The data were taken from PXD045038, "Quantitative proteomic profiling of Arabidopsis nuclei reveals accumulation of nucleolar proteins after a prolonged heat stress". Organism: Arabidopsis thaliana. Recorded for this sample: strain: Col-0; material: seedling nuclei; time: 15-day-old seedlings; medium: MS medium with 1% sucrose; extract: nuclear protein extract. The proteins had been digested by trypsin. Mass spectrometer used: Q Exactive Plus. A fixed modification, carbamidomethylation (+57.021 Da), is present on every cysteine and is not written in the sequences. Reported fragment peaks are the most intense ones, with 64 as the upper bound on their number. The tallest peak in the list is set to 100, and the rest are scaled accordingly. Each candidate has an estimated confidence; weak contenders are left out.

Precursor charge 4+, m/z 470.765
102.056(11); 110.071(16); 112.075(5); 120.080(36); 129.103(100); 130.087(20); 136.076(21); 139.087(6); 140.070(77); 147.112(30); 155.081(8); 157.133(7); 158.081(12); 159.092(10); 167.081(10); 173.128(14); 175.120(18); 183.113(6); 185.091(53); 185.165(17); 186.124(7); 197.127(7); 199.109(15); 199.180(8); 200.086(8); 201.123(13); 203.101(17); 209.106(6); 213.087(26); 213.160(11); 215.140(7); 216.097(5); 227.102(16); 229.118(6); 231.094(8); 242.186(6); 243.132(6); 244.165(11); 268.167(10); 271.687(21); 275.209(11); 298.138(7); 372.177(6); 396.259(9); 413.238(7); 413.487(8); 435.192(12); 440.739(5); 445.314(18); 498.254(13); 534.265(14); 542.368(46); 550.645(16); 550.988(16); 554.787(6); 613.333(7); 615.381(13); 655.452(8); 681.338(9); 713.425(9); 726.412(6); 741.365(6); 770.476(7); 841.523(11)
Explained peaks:
y1 +K: 147.11
y2 +K: 275.21
y4 +GL: 445.31
y5 +P: 542.37
y5(2+): 271.69
y6 +L: 655.45
y7 +D: 770.48
y8 +A: 841.52
y15(3+): 550.65
y15(4+): 413.24
b2 +ET: 231.09
b14(3+): 498.25
y1-H2O: 129.10
y1-NH3: 130.09
b2-H2O: 213.09
a1: 102.06
a2: 203.10
LPG internal: 268.17
PGLK internal: 396.26
PEAHV internal: 534.27
PEAHVF internal: 681.34
imm H: 110.07
imm F: 120.08
y15(4+) 13C: 413.49
Sequence: ETPEAHVFKADLPGLKK - 0.99
Mods: none; Monoisotopic mass: 1879.0203 Da; Bonds covered: 9 of 16; Measured neutral mass: 1879.031 Da; Residues whose order the peaks leave open: E1-T2, P3-K9